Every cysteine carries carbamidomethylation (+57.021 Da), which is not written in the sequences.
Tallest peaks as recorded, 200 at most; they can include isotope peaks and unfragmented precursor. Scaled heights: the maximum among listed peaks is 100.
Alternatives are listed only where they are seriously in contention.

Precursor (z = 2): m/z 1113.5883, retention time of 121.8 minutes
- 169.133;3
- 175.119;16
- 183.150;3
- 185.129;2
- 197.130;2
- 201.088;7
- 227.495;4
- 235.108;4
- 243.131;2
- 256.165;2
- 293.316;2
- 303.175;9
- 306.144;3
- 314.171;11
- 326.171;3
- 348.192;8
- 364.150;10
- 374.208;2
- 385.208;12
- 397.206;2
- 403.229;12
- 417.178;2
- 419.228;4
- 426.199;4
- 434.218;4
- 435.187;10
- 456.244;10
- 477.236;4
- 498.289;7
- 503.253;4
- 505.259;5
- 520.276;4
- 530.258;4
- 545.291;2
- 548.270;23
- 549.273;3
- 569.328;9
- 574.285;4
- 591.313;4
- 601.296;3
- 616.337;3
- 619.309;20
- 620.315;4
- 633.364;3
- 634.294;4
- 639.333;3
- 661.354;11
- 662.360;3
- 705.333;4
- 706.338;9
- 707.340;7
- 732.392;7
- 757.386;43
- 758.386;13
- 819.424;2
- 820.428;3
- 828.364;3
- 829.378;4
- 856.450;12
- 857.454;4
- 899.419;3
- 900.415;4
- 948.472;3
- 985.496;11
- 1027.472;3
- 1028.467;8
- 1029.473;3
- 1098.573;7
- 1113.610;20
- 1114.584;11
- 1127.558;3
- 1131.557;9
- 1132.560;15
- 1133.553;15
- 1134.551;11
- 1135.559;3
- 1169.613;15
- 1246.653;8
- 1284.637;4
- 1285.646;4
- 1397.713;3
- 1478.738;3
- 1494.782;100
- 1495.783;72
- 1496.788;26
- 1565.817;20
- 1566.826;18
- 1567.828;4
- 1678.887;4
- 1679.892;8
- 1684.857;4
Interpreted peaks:
  169.133 int VP-CO
  175.119 y1
  185.129 b2
  197.130 int VP
  201.088 int AE
  235.108 int AY
  243.131 int EL
  306.144 int AYA
  314.171 int AEL
  326.171 int PLD
  348.192 b3
  364.150 int YAE
  385.208 int AELA
  397.206 int APLD
  403.229 y3
  419.228 b4
  435.187 int AYAE
  477.236 int YAEL
  520.276 a5
  530.258 b5-H2O
  548.270 b5
  549.273 b5 M+1
  633.364 a6
  639.333 int PLDALE
  661.354 b6
  662.360 b6 M+1
  732.392 b7
  757.386 y7
  758.386 y7 M+1
  856.450 y8
  857.454 y8 M+1
  985.496 y9
  1098.573 y10
  1169.613 y11
  1284.637 y12
  1285.646 y12 M+1
  1397.713 y13
  1494.782 y14
  1495.783 y14 M+1
  1496.788 y14 M+2
  1565.817 y15
  1566.826 y15 M+1
  1567.828 y15 M+2
  1678.887 y16
Assignment: IAYAELAPLDALEVPAADLDR, probability 0.99
Mods: none
Theoretical neutral mass: 2225.1580 Da
Matched intensity: 66%
Precursor neutral mass: 2225.162 Da

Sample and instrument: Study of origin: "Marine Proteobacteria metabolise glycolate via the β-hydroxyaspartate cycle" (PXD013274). Species: Paracoccus denitrificans PD1222. Recorded for this sample: strain: PD1222; material: cells; time: mid-exponential phase; extract: SDS lysate, tryptic peptides (SP3). The protease here was trypsin. Which instrument? Q Exactive.